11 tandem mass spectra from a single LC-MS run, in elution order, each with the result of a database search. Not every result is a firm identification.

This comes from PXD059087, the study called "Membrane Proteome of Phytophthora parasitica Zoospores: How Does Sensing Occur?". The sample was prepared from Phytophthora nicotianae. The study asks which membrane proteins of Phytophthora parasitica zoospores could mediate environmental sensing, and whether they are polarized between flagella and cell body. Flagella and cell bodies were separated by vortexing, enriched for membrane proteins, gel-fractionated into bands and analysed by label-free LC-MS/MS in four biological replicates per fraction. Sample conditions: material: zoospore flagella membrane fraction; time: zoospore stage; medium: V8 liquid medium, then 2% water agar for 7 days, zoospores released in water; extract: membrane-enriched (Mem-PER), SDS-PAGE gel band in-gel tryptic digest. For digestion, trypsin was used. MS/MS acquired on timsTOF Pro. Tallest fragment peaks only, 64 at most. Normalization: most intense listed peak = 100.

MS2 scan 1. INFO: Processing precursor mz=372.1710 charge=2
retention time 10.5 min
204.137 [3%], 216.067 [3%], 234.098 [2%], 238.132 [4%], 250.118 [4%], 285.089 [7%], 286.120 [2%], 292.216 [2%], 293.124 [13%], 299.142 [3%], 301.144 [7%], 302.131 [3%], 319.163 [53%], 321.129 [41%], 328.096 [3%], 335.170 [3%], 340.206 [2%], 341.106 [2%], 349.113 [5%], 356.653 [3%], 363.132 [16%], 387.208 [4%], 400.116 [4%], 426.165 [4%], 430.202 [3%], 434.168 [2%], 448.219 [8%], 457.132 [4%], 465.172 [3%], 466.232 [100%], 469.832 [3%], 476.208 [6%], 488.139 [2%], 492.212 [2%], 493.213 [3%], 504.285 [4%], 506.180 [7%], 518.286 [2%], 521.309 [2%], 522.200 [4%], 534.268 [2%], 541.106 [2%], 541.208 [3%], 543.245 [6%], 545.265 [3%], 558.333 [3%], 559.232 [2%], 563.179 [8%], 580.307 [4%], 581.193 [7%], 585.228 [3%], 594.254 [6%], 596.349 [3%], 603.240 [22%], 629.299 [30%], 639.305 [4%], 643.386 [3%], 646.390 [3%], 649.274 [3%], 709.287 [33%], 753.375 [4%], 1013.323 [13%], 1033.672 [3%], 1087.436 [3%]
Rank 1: no reliable match

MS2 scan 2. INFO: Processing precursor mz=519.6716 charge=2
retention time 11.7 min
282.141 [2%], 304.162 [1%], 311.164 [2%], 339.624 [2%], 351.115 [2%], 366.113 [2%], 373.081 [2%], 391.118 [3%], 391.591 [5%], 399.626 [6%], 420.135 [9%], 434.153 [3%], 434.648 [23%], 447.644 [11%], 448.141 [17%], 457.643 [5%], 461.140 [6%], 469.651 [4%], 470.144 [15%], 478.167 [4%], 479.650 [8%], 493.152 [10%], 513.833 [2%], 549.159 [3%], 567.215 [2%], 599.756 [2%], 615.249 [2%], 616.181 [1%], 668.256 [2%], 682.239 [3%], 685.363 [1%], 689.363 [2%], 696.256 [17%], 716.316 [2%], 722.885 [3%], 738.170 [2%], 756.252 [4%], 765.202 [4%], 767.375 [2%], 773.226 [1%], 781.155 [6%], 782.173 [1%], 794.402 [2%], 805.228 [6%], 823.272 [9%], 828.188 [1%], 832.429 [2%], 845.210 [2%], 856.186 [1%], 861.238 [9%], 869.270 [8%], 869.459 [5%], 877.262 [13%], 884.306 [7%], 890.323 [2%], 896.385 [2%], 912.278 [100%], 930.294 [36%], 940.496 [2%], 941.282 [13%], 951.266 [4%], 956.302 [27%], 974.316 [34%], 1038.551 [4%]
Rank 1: no reliable match

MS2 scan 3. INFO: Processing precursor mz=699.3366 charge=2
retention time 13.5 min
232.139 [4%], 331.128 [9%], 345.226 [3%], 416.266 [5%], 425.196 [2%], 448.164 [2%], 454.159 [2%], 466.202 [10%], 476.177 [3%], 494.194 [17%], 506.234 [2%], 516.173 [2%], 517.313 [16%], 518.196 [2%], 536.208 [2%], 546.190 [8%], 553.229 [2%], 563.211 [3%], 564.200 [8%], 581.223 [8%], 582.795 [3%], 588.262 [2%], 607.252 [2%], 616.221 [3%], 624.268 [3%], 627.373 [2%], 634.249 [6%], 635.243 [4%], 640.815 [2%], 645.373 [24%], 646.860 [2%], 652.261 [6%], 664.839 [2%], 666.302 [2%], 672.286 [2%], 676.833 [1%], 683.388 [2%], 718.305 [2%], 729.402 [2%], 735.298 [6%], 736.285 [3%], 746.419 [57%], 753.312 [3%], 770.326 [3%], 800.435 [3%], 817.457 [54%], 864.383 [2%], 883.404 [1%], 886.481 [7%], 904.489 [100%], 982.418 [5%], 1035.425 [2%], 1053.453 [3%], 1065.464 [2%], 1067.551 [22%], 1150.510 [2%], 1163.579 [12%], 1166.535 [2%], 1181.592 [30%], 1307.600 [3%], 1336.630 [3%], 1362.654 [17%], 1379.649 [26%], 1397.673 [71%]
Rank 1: not identified

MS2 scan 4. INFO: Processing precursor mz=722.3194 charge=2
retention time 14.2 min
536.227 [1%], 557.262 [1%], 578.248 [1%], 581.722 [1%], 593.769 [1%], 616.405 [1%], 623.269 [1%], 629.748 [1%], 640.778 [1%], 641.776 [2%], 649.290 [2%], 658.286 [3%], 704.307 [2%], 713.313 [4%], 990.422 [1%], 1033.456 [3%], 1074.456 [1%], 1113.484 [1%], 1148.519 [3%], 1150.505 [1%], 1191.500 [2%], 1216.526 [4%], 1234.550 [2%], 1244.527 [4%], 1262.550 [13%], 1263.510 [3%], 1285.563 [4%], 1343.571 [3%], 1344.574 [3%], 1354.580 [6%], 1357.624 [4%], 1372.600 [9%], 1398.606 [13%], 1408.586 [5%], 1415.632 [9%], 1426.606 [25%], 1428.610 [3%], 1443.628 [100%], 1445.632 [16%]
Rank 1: unknown

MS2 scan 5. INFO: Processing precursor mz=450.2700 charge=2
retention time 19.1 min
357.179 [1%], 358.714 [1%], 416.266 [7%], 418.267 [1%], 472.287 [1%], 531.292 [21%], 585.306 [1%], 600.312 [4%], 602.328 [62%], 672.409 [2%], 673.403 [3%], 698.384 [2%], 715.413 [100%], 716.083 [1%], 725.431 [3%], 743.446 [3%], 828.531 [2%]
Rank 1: AILADIQR
Confidence in the match: very likely
Other possibilities: none close
Error: +2.0 ppm
Interpreted peaks:
357.179 [1%] (internal-DIQ), 358.714 [1%] (none), 416.266 [7%] (y3+), 418.267 [1%] (none), 472.287 [1%] (none), 531.292 [21%] (y4+), 585.306 [1%] (y5-NH3+), 600.312 [4%] (none), 602.328 [62%] (y5+), 672.409 [2%] (none), 673.403 [3%] (none), 698.384 [2%] (y6-NH3+), 715.413 [100%] (y6+), 716.083 [1%] (none), 725.431 [3%] (b7+), 743.446 [3%] (none), 828.531 [2%] (none)

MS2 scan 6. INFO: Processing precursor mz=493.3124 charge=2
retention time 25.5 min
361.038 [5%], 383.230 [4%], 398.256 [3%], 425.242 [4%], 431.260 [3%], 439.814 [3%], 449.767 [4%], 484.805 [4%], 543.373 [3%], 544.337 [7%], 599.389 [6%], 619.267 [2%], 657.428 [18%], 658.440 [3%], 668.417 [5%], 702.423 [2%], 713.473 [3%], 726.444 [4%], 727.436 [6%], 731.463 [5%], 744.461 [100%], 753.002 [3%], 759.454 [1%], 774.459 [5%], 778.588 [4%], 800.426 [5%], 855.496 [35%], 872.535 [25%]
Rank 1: IQSLLNGIK
Confidence in the match: very likely
Other possibilities: none close
Error: +13.6 ppm
Interpreted peaks:
361.038 [5%] (none), 383.230 [4%] (none), 398.256 [3%] (none), 425.242 [4%] (b4-NH3+), 431.260 [3%] (y4+), 439.814 [3%] (none), 449.767 [4%] (none), 484.805 [4%] (none), 543.373 [3%] (none), 544.337 [7%] (none), 599.389 [6%] (none), 619.267 [2%] (none), 657.428 [18%] (y6+), 658.440 [3%] (none), 668.417 [5%] (none), 702.423 [2%] (none), 713.473 [3%] (none), 726.444 [4%] (y7-H2O+), 727.436 [6%] (y7-NH3+), 731.463 [5%] (none), 744.461 [100%] (y7+), 753.002 [3%] (none), 759.454 [1%] (none), 774.459 [5%] (none), 778.588 [4%] (none), 800.426 [5%] (none), 855.496 [35%] (y8-NH3+), 872.535 [25%] (none)

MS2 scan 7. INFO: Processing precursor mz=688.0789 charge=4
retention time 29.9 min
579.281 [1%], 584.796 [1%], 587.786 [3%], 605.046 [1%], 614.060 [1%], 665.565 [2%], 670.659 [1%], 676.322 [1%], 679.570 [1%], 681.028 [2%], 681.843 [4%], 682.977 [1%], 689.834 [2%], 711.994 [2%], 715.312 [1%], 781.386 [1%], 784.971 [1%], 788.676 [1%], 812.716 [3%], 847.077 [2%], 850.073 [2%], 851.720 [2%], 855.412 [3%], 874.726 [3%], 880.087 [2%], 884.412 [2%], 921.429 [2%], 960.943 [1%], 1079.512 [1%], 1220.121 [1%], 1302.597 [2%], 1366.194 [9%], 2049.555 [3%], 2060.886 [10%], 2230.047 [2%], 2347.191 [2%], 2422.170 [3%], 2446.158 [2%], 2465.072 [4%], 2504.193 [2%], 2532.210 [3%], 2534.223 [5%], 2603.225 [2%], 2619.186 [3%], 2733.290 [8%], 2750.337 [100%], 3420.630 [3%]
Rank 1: none found

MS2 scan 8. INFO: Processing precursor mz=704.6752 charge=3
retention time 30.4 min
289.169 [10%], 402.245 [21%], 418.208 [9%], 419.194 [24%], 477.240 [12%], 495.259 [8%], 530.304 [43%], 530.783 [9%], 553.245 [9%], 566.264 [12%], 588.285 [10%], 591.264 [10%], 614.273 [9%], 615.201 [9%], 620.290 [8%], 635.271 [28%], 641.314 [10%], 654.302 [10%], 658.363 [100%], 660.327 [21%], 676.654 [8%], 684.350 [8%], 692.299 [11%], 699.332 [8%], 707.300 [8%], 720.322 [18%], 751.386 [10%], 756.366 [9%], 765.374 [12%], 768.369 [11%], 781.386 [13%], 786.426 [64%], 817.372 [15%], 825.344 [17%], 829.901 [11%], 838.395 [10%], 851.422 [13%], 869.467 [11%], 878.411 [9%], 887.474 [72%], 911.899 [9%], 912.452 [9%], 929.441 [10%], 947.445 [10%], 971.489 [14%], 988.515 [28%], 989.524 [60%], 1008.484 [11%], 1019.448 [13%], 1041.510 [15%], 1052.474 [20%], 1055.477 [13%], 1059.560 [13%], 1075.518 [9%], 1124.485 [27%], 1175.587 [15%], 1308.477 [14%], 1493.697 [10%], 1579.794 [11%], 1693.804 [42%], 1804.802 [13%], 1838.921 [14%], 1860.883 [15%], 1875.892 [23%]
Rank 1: no reliable match

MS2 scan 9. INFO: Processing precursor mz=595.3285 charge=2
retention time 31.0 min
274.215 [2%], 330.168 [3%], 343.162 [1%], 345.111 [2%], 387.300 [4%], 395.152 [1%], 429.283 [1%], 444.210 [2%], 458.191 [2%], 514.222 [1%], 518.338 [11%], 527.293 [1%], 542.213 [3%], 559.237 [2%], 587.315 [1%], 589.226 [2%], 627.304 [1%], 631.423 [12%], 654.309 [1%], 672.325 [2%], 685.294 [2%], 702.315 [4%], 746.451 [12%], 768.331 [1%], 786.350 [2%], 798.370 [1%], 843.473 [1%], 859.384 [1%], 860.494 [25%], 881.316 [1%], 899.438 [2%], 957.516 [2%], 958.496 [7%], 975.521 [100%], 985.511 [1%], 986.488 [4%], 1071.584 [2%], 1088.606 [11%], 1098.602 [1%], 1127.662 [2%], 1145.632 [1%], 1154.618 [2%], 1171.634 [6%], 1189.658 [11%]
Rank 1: no reliable match

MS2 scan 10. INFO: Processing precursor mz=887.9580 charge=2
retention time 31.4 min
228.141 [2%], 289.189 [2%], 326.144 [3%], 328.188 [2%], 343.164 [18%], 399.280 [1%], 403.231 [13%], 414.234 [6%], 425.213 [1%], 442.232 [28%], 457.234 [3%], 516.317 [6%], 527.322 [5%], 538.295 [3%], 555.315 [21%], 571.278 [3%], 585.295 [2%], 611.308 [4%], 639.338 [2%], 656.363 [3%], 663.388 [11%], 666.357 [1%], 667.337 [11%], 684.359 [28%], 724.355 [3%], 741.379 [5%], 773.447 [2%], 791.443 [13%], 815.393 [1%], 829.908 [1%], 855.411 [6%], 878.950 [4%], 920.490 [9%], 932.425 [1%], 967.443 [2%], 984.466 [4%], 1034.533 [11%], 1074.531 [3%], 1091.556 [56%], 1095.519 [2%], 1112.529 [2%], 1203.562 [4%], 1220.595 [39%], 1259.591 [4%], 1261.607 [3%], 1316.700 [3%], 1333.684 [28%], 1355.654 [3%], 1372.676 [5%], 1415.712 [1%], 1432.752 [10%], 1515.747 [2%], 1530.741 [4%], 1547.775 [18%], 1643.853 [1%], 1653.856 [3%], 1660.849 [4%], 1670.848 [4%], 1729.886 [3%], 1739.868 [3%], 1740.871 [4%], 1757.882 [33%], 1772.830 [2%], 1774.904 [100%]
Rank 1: ARDVLADMAEMQRLR
Confidence in the match: toss-up
Other possibilities: none close
Interpreted peaks:
228.141 [2%] (b2+), 289.189 [2%] (none), 326.144 [3%] (b3-NH3+), 328.188 [2%] (internal-DVL), 343.164 [18%] (none), 399.280 [1%] (none), 403.231 [13%] (none), 414.234 [6%] (none), 425.213 [1%] (b4-NH3+), 442.232 [28%] (none), 457.234 [3%] (none), 516.317 [6%] (none), 527.322 [5%] (none), 538.295 [3%] (b5-NH3+), 555.315 [21%] (b5+), 571.278 [3%] (none), 585.295 [2%] (none), 611.308 [4%] (none), 639.338 [2%] (none), 656.363 [3%] (none), 663.388 [11%] (none), 666.357 [1%] (none), 667.337 [11%] (y11++), 684.359 [28%] (none), 724.355 [3%] (b7-NH3+), 741.379 [5%] (b7+), 773.447 [2%] (none), 791.443 [13%] (none), 815.393 [1%] (none), 829.908 [1%] (none), 855.411 [6%] (b8-NH3+), 878.950 [4%] (precursor-H2O++), 920.490 [9%] (none), 932.425 [1%] (none), 967.443 [2%] (none), 984.466 [4%] (none), 1034.533 [11%] (y8+), 1074.531 [3%] (none), 1091.556 [56%] (none), 1095.519 [2%] (none), 1112.529 [2%] (none), 1203.562 [4%] (b11+), 1220.595 [39%] (y10+), 1259.591 [4%] (none), 1261.607 [3%] (none), 1316.700 [3%] (none), 1333.684 [28%] (y11+), 1355.654 [3%] (none), 1372.676 [5%] (none), 1415.712 [1%] (y12-NH3+), 1432.752 [10%] (y12+), 1515.747 [2%] (none), 1530.741 [4%] (y13-NH3+), 1547.775 [18%] (y13+), 1643.853 [1%] (none), 1653.856 [3%] (none), 1660.849 [4%] (none), 1670.848 [4%] (none), 1729.886 [3%] (none), 1739.868 [3%] (none), 1740.871 [4%] (none), 1757.882 [33%] (none), 1772.830 [2%] (none), 1774.904 [100%] (precursor+)

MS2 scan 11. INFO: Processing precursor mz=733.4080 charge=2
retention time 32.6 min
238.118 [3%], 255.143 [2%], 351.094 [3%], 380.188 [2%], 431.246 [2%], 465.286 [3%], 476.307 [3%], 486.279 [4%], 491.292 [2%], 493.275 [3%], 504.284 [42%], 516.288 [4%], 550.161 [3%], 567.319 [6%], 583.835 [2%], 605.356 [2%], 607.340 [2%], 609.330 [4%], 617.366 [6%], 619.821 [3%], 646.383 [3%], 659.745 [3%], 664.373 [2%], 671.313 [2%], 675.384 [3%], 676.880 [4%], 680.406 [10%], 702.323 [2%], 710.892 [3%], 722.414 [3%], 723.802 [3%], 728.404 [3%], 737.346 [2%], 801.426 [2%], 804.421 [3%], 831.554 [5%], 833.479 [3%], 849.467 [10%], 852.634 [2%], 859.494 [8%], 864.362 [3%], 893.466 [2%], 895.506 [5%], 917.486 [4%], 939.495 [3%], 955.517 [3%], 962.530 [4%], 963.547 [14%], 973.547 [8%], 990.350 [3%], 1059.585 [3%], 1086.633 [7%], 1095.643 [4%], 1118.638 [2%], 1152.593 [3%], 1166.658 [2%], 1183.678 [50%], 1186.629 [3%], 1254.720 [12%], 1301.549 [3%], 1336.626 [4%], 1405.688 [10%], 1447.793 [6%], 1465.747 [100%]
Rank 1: no confident match